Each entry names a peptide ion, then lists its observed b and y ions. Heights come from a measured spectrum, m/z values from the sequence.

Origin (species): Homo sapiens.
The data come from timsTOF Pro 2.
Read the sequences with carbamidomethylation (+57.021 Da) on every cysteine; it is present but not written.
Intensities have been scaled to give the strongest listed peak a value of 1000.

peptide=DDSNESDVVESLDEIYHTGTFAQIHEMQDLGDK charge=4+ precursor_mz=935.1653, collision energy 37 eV
231.061 / 940 <b2>
432.136 / 573 <b4>
432.245 / 692 <y4>
561.179 / 367 <b5>
648.211 / 556 <b6>
657.311 / 607 <y11++>
692.830 / 590 <y12++>
763.238 / 402 <b7>
845.399 / 179 <y15++>
935.414 / 1000 <y8>
961.375 / 359 <b9>
1090.417 / 205 <b10>
1167.047 / 402 <y20++>
1224.560 / 367 <y21++>

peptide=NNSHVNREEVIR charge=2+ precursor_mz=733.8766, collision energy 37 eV
387.271 / 1000 <y3>
552.253 / 196 <b5>
801.458 / 304 <y6>
1014.569 / 598 <y8>
1080.482 / 696 <b9>
1179.550 / 130 <b10>
1292.634 / 413 <b11>

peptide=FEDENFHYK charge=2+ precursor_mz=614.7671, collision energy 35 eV
277.118 / 838 <b2>
310.176 / 956 <y2>
447.235 / 559 <y3>
521.188 / 397 <b4>
594.303 / 368 <y4>
635.231 / 956 <b5>
708.346 / 765 <y5>
782.299 / 941 <b6>
837.389 / 691 <y6>
952.416 / 1000 <y7>
1081.458 / 985 <y8>
1082.421 / 868 <b8>

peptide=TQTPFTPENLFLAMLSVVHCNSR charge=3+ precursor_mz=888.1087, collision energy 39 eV
230.114 / 848 <b2>
331.161 / 536 <b3>
536.225 / 72 <y4>
536.272 / 652 <y9++>
575.282 / 217 <b5>
676.330 / 391 <b6>
772.352 / 333 <y6>
823.929 / 406 <y14++>
958.452 / 413 <y8>
993.998 / 1000 <y17++>
1044.522 / 384 <y18++>
1071.536 / 370 <y9>
1118.056 / 551 <y19++>
1166.583 / 464 <y20++>
1217.106 / 522 <y21++>
1273.614 / 101 <y11>
1386.698 / 442 <y12>

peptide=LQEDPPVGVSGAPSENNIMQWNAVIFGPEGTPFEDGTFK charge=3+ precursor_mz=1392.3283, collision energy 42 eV
486.219 / 872 <b4>
821.393 / 971 <y15++>
1324.606 / 1000 <y12>
1334.659 / 857 <b14>
1381.627 / 557 <y13>
1528.695 / 257 <y14>

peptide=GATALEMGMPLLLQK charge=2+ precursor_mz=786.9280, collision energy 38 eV
230.114 / 342 <b3>
275.171 / 863 <y2>
301.151 / 677 <b4>
388.255 / 1000 <y3>
414.235 / 466 <b5>
501.340 / 385 <y4>
543.277 / 224 <b6>
614.424 / 149 <y5>
674.318 / 590 <b7>
711.476 / 801 <y6>
731.339 / 224 <b8>
842.517 / 447 <y7>
862.380 / 348 <b9>
899.538 / 422 <y8>
959.432 / 242 <b10>
1030.579 / 335 <y9>
1072.517 / 342 <b11>
1159.621 / 472 <y10>
1272.705 / 186 <y11>
1298.685 / 149 <b13>
1444.790 / 286 <y13>

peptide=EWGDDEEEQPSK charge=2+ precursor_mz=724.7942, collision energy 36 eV
234.145 / 250 <y2>
316.129 / 274 <b2>
331.198 / 1000 <y3>
459.256 / 309 <y4>
488.178 / 284 <b4>
588.299 / 284 <y5>
717.341 / 270 <y6>
846.384 / 534 <y7>
861.290 / 113 <b7>
961.411 / 221 <y8>
1133.459 / 177 <y10>

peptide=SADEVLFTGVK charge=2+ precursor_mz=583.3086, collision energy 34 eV
246.181 / 771 <y2>
274.103 / 578 <b3>
303.203 / 400 <y3>
403.146 / 593 <b4>
404.250 / 489 <y4>
502.214 / 593 <b5>
551.319 / 1000 <y5>
615.298 / 400 <b6>
664.403 / 711 <y6>
763.471 / 771 <y7>
892.514 / 281 <y8>
1007.541 / 385 <y9>
1019.504 / 519 <b10>

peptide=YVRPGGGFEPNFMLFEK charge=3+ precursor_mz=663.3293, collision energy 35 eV
276.155 / 908 <y2>
344.182 / 1000 <b7++>
419.240 / 771 <b3>
423.224 / 92 <y3>
513.260 / 789 <y8++>
536.308 / 596 <y4>
573.314 / 293 <b5>
630.336 / 330 <b6>
667.348 / 431 <y5>
687.357 / 661 <b7>
814.417 / 670 <y6>
834.426 / 981 <b8>
928.460 / 101 <y7>
963.468 / 495 <b9>
1025.512 / 771 <y8>
1174.564 / 486 <b11>

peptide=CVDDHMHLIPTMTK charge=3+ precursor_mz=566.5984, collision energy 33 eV
260.106 / 714 <b2>
375.133 / 643 <b3>
448.163 / 786 <b7++>
504.705 / 598 <b8++>
561.247 / 768 <b9++>
577.301 / 812 <y5>
604.818 / 750 <y10++>
627.219 / 544 <b5>
660.297 / 643 <b11++>
719.844 / 794 <y12++>
758.260 / 1000 <b6>
803.470 / 393 <y7>
940.528 / 464 <y8>